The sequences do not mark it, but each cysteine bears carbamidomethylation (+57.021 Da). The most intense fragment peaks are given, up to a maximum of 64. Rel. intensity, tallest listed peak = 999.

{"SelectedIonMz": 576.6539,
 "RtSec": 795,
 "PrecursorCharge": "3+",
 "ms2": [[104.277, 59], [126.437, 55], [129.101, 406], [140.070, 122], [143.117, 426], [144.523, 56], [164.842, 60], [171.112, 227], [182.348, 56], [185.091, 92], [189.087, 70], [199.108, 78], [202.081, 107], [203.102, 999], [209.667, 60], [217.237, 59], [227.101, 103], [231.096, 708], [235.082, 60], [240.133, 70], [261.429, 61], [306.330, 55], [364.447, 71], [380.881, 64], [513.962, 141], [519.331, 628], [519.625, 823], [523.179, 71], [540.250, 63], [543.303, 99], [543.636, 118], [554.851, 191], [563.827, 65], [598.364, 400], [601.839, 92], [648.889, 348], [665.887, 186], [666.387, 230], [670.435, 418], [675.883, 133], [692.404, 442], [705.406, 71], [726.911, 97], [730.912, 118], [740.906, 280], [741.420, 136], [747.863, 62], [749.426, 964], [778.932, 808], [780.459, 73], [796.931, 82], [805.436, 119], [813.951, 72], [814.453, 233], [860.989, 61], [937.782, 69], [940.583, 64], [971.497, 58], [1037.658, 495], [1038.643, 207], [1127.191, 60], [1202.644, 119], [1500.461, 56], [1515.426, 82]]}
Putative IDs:
1. TENSTSAPAAKPKRAKA	90%
Modified residues: none
Molecular formula: C72H126N24O25
Theoretical neutral mass: 1726.9326 Da
Error: +4.2 ppm
Matched intensity: 49%
Species: Homo sapiens
Neutral mass: 1726.940 Da
Labelled peaks:
internal ST: 189.087
internal NS: 202.081
a(2): 203.102
b(2): 231.096
internal APA: 240.133
y(10)(2+): 519.331
y(11)(2+): 554.851
y(12)(2+): 598.364
y(13)(2+): 648.889
y(6): 670.435
y(14)(2+): 692.404
y(15)-NH3(2+): 740.906
y(15)(2+): 749.426
y(16)-NH3(2+): 805.436
y(16)(2+): 813.951
y(10): 1037.658

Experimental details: Sample species: Homo sapiens. The spectra were recorded with HCD fragmentation.